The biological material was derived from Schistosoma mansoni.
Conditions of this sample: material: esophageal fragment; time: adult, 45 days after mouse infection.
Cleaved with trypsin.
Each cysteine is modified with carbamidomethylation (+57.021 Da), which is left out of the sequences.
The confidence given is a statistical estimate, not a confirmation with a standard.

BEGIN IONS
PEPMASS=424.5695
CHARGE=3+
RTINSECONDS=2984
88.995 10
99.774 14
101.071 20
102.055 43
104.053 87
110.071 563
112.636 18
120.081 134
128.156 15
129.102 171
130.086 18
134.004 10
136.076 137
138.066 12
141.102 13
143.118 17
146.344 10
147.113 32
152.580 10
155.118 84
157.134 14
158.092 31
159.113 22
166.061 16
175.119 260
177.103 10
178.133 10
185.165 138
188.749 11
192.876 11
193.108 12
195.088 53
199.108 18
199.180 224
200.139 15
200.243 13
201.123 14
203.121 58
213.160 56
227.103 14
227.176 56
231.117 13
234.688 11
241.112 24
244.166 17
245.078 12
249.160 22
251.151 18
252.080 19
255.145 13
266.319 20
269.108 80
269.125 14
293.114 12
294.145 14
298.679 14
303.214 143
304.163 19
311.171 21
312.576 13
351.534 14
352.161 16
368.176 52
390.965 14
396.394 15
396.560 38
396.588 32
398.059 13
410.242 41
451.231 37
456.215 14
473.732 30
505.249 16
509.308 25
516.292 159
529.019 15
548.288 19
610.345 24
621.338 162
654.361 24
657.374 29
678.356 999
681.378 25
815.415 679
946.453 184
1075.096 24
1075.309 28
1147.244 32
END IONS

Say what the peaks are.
[(102.055, "immonium E"), (104.053, "immonium M"), (110.071, "immonium H"), (120.081, "immonium F"), (158.092, "y1-NH3+"), (175.119, "y1+"), (185.165, "LV-CO internal"), (195.088, "HG internal"), (199.180, "a2+"), (203.121, "VM-CO internal"), (213.160, "LV internal"), (227.176, "b2+"), (231.117, "VM internal"), (241.112, "MH-CO internal"), (269.108, "MH internal"), (304.163, "y2+"), (311.171, "y5++"), (368.176, "VMH internal"), (451.231, "y3+"), (473.732, "y8++"), (621.338, "y5+"), (678.356, "y6+"), (815.415, "y7+"), (946.453, "y8+")]

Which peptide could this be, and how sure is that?
ILVMHGGLFER
Match confidence: confident

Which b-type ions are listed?
b2.

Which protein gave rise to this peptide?
protein-serine/threonine phosphatase (G4V8L2), residues 333 to 343 (shared; other genes: 1).

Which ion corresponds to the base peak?
Peak m/z 678.356 -> y6+: the last 6 residues (GGLFER), charge 1+.